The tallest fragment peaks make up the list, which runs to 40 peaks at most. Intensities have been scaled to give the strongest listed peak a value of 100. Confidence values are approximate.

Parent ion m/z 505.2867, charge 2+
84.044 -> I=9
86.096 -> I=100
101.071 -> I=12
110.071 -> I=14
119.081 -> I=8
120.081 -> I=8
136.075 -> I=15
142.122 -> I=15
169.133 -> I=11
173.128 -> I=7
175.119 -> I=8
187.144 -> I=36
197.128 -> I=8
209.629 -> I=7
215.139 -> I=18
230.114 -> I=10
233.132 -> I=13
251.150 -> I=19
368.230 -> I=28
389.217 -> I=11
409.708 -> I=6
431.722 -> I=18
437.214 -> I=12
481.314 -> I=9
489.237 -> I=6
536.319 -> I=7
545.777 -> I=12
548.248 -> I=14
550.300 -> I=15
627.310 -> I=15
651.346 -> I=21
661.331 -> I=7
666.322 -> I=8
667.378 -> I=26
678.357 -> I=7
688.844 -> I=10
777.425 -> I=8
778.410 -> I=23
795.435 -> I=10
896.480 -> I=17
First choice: ITQGEIHLV
Estimated probability: 0.99
Alternative assignments: none found
Theoretical neutral mass: 1008.5604 Da
Mass error: -1.5 ppm
Explained intensity: 61%
Bonds covered: 5 of 8
Measured neutral mass: 1008.559 Da
Stretches of unproven order: G4-E5, H7-V9
Annotated peaks:
84.044 → imm E-18
86.096 → imm L/I
101.071 → imm Q
110.071 → imm H
187.144 → a(2)
197.128 → b(2)-18
215.139 → b(2)
230.114 → int TQ
251.150 → int IH
368.230 → y(3)
389.217 → y(7)-18^2
437.214 → int GEIH
481.314 → y(4)
667.378 → y(6)
777.425 → y(7)-18
778.410 → y(7)-17
795.435 → y(7)
896.480 → y(8)

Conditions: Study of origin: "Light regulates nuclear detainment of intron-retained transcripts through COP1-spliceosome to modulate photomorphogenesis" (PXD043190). The sample comes from Arabidopsis thaliana. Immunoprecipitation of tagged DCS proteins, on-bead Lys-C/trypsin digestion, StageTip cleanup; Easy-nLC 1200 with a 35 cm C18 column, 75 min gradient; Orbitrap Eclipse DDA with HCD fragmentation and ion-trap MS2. Recorded for this sample: genotype: DCS2 overexpression (YFP tag); treatment: immunoprecipitation bait DCS2 (YFP tag). Protease: trypsin. Fragmentation method: HCD.